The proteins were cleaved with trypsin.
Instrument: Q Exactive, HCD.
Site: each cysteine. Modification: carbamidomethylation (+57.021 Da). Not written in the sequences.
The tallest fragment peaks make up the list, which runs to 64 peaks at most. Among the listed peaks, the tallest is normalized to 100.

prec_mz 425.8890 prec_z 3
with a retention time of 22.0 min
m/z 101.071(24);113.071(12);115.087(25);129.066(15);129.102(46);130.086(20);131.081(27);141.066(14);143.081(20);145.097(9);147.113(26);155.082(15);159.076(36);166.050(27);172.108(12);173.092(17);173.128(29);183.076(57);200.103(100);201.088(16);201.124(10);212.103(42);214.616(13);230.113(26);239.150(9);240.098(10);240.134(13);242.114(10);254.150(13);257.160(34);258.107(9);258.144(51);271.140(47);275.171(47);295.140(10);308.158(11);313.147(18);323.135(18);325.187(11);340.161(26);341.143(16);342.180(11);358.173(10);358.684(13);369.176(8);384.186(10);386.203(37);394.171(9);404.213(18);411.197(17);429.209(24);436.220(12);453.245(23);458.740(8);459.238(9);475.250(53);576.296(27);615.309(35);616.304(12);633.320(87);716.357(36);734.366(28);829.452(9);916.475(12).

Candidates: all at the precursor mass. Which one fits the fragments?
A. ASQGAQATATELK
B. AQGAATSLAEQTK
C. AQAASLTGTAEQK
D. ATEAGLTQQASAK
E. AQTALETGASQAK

Select C (AQAASLTGTAEQK).

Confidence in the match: 0.99
Peak assignments: [(147.113, "y1"), (275.171, "y2"), (404.213, "y3"), (475.250, "y4"), (576.296, "y5"), (633.320, "y6"), (734.366, "y7"), (200.103, "b2"), (271.140, "b3"), (342.180, "b4"), (429.209, "b5"), (129.102, "y1-18"), (130.086, "y1-17"), (257.160, "y2-18"), (258.144, "y2-17"), (386.203, "y3-18"), (615.309, "y6-18"), (308.158, "y6-18(2+)"), (716.357, "y7-18"), (358.684, "y7-18(2+)"), (916.475, "y9-18"), (458.740, "y9-18(2+)"), (183.076, "b2-17"), (411.197, "b5-18"), (172.108, "a2"), (115.087, "internal-AA-28"), (131.081, "internal-AS-28"), (141.066, "internal-AS-18"), (143.081, "internal-AA"), (145.097, "internal-TA-28"), (155.082, "internal-TA-18"), (159.076, "internal-AS"), (173.092, "internal-TA"), (173.128, "internal-SL-28"), (201.088, "internal-AE"), (201.124, "internal-SL"), (212.103, "internal-AAS-18"), (230.113, "internal-AAS"), (240.098, "internal-EQ-18"), (258.107, "internal-EQ"), (358.173, "internal-QAAS"), (101.071, "immonium Q"), (459.238, "y9-18(2+)+i")]